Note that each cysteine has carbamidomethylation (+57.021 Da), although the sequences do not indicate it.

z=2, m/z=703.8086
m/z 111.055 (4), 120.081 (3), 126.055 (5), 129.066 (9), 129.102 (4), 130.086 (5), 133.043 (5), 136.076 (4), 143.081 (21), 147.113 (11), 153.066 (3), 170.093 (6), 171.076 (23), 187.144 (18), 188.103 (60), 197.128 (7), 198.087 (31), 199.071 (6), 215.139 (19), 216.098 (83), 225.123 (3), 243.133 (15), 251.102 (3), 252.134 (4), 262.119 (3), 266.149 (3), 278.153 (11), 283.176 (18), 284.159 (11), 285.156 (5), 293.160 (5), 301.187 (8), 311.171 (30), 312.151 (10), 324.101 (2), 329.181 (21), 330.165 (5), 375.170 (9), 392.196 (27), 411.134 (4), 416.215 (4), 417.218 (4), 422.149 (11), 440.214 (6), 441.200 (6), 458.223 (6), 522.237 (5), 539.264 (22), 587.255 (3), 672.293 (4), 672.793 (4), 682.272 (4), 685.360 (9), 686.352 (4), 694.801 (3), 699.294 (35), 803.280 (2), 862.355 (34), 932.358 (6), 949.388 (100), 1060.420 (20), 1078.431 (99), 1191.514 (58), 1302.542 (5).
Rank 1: NTLESYCFNMK [high]
Modified residues: only the fixed ones; Theoretical neutral mass: 1405.6006 Da; Error: +1.4 ppm; Explained intensity: 84%; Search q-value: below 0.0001; Source protein: Heat shock 70 kDa protein cognate 4 (NEZAVI_LOCUS9088, A0A9P0HCW1); Residues the ladder does not order: N1-T2
Ions assigned:
  147.113 y_1
  278.153 y_2
  392.196 y_3
  539.264 y_4
  699.294 y_5
  862.355 y_6
  949.388 y_7
  1078.431 y_8
  1191.514 y_9
  216.098 b_2
  329.181 b_3
  458.223 b_4
  129.102 y_1-18
  130.086 y_1-17
  375.170 y_3-17
  522.237 y_4-17
  682.272 y_5-17
  932.358 y_7-17
  1060.420 y_8-18
  587.255 y_9-18^2+
  198.087 b_2-18
  199.071 b_2-17
  311.171 b_3-18
  312.151 b_3-17
  440.214 b_4-18
  441.200 b_4-17
  188.103 a_2
  301.187 a_3
  694.801 prec-18^2+
  187.144 int(TL-28)
  197.128 int(TL-18)
  215.139 int(TL)
  225.123 int(LE-18)
  243.133 int(LE)
  251.102 int(SY)
  262.119 int(FN)
  324.101 int(YC)
  330.165 int(LES)
  411.134 int(SYC)
  422.149 int(CFN)
  120.081 Imm-F
  133.043 Imm-C(cam)
  136.076 Imm-Y

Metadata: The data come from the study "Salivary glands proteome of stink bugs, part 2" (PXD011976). The sample was prepared from Nezara viridula. Experimental condition: material: salivary glands; sex and stage: mature female; extract: soluble protein extract, trypsin digest. Proteins were cut into peptides with trypsin. Run on Q Exactive Plus.